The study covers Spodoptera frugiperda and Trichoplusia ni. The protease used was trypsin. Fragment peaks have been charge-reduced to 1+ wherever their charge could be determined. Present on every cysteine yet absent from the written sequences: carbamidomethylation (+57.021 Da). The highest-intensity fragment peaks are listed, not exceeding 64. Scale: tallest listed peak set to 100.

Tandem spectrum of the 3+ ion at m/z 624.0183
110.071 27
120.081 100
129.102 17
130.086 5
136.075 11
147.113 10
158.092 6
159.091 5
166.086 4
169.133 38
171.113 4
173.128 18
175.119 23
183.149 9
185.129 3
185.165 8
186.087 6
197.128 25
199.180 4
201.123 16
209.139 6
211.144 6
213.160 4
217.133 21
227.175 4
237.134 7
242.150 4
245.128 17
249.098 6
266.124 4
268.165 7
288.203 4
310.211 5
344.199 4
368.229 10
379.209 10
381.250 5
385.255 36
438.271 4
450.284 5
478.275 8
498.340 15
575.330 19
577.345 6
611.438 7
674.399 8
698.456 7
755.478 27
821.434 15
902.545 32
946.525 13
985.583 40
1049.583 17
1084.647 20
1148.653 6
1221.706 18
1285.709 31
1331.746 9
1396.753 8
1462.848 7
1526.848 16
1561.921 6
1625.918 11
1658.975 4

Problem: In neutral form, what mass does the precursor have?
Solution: It comes to 1869.033 Da, via (m/z − 1.00728) × 3.

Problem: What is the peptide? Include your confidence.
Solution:
1. FPVIQHVM(ox)FGSLLPIR, very high

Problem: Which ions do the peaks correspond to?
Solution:
* 175.119 = y1+ +R
* 288.203 = y2+ +I
* 385.255 = y3+ +P
* 498.340 = y4+ +L
* 698.456 = y6+ +SL
* 755.478 = y7+ +G
* 902.545 = y8+ +F
* 1049.583 = y9+ +M(ox)
* 1148.653 = y10+ +V
* 1285.709 = y11+ +H
* 1526.848 = y13+ +IQ
* 1625.918 = y14+ +V
* 245.128 = b2+ +FP
* 344.199 = b3+ +V
* 158.092 = y1-NH3+
* 368.229 = y3-NH3+
* 985.583 = y9-CH4SO+
* 1084.647 = y10-CH4SO+
* 1221.706 = y11-CH4SO+
* 1462.848 = y13-CH4SO+
* 1561.921 = y14-CH4SO+
* 1658.975 = y15-CH4SO+
* 217.133 = a2+
* 169.133 = int. PV-CO
* 173.128 = int. SL-CO
* 183.149 = int. LP-CO
* 185.165 = int. VI-CO
* 197.128 = int. PV
* 199.180 = int. LL-CO
* 201.123 = int. SL
* 209.139 = int. HV-CO
* 211.144 = int. LP
* 213.160 = int. VI
* 227.175 = int. LL
* 237.134 = int. HV
* 242.150 = int. IQ
* 266.124 = int. QH
* 310.211 = int. PVI
* 379.209 = int. IQH
* 438.271 = int. PVIQ
* 478.275 = int. VIQH
* 575.330 = int. PVIQH
* 674.399 = int. PVIQHV
* 110.071 = H immonium
* 120.081 = F immonium

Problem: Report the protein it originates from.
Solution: Serine/threonine-protein phosphatase 2A activator (LOC118262483, A0A9R0EF00, Spodoptera frugiperda), residues 330 to 345.

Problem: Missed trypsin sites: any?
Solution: No.

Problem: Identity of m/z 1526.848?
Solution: What appears at m/z 1526.848 is y13+, namely the last 13 residues (IQHVMFGSLLPIR), charge 1+.